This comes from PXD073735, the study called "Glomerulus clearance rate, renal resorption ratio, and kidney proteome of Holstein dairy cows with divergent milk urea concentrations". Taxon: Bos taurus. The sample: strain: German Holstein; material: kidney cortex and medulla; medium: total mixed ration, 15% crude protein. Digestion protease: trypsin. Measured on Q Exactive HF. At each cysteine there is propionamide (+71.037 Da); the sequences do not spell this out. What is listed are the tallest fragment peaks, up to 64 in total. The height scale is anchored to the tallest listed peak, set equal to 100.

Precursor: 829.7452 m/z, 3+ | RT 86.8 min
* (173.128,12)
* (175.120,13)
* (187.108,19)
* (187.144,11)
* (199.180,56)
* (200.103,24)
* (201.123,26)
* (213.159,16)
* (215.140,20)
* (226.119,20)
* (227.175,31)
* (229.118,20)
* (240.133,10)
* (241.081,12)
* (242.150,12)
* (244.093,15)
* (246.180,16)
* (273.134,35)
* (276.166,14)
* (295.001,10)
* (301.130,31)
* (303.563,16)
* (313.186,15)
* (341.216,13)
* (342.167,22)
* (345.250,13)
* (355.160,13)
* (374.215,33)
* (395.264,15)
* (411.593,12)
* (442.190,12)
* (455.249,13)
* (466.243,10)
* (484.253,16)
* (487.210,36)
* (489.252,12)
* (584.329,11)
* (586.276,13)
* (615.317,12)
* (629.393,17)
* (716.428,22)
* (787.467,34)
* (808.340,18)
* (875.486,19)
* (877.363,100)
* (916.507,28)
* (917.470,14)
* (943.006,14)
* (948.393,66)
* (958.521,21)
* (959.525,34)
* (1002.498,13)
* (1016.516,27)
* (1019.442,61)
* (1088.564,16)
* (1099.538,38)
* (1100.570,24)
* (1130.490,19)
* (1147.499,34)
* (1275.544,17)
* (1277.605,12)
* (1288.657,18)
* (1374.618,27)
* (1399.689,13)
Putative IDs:
- NWWVASIDVQENEEASANVVVK (0.90)
Modified residues: none | Calculated monoisotopic mass: 2486.2078 Da | Cleavages seen: 9 of 21 | Protein match: Dihydropteridine reductase (QDPR, Q3T0Z7) | Residues: 32-53 | Protein's organism: Bos taurus | Observed mass: 2486.214 Da | Order taken from the database: N1-W2, A5-E13, A17-V19, V21-K22
Interpreted peaks:
173.128: y3(2+)
246.180: y2
273.134: a2
301.130: b2
313.186: internal-NVV
345.250: y3
487.210: b3
586.276: b4
629.393: y6
716.428: y7
787.467: y8
916.507: y9